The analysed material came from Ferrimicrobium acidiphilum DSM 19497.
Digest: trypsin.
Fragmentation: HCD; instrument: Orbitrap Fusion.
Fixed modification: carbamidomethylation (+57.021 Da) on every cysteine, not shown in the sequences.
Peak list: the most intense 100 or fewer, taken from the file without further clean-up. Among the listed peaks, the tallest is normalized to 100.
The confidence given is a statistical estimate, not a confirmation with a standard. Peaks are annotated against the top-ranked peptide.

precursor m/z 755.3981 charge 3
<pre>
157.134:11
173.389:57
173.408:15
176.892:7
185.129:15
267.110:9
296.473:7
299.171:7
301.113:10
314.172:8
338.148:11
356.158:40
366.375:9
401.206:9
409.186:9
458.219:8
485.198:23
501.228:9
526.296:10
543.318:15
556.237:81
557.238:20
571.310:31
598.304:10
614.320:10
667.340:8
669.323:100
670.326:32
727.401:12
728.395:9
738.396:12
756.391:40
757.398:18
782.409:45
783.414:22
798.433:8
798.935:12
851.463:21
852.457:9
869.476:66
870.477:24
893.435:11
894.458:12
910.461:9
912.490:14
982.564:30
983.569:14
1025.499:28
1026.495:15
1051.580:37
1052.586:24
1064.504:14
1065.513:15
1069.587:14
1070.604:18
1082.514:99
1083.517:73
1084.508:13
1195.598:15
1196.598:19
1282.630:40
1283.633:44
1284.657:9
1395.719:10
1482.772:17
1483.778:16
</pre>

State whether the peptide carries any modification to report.
Yes. Reportable: deamidation on Q22.

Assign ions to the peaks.
669.323 y6; 1082.514 y10; 556.237 y5; 1083.517 y10 isotope; 869.476 b9; 782.409 y7; 1283.633 y12 isotope; 356.158 y3; 1282.630 y12; 1051.580 b11-H2O; 670.326 y6 isotope; 571.310 b6; 982.564 b10; 1025.499 y9; 1052.586 b11-H2O isotope; 870.477 b9 isotope; 485.198 y4; 783.414 y7 isotope; 851.463 b9-H2O; 557.238 y5 isotope; 1196.598 y11 isotope; 1482.772 b15; 1483.778 b15 isotope; 1026.495 y9 isotope; 1195.598 y11; 1065.513 y10-H2O isotope; 185.129 b2; 543.318 a6; 1064.504 y10-H2O; 983.569 b10 isotope; 1069.587 b11; 338.148 y3-H2O; 157.134 a2; 893.435 y8-NH3; 1395.719 y13; 301.113 int GDQ; 598.304 y11++; 401.206 b4; 267.110 int EH; 409.186 int AEHA; 910.461 y8; 458.219 b5; 314.172 b3; 299.171 int IGQ

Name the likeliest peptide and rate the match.
LAESGIGQLLSLGDQILAEHAQ[Deamidated] 0.85

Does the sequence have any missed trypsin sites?
None were missed.

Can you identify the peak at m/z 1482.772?
m/z 1482.772, ion b15, the first 15 residues (LAESGIGQLLSLGDQ), charge 1+.